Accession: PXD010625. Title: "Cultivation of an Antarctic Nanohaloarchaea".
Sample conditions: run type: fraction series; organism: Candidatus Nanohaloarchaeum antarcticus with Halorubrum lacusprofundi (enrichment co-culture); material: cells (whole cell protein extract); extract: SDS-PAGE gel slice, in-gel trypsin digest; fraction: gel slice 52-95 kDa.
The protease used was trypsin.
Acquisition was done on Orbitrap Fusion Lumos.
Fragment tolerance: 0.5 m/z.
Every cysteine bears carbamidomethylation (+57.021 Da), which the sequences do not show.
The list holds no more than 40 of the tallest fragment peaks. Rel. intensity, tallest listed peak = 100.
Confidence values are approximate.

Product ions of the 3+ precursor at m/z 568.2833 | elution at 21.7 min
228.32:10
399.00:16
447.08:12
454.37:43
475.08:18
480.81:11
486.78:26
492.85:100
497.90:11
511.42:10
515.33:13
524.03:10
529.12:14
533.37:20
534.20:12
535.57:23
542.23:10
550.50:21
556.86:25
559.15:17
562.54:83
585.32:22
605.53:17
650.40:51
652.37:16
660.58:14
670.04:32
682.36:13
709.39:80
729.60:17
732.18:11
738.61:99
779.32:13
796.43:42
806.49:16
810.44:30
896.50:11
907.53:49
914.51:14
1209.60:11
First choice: VKHEGMNPTGSFKDR (prob. 99%)
Mods: none; Elemental formula: C72H115N23O23S; Calculated monoisotopic mass: 1701.8257 Da; Backbone bonds with an ion: 9 of 14; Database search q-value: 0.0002; Observed mass: 1701.828 Da; Order taken from the database: G5-M6, S11-R15
Fragment ions:
492.85 → y13+++
738.61 → y13++
562.54 → precursor-H2O+++
709.39 → y6+
907.53 → y8+
454.37 → y8++
796.43 → b7+
670.04 → y12++
810.44 → y7+
535.57 → y14+++
533.37 → b5-H2O+
729.60 → y13-H2O++
605.53 → y11++
399.00 → b7++
652.37 → y5+
682.36 → b6+
447.08 → y12+++ or b8++
497.90 → b9++
1209.60 → y11+
228.32 → b2+
511.42 → y9++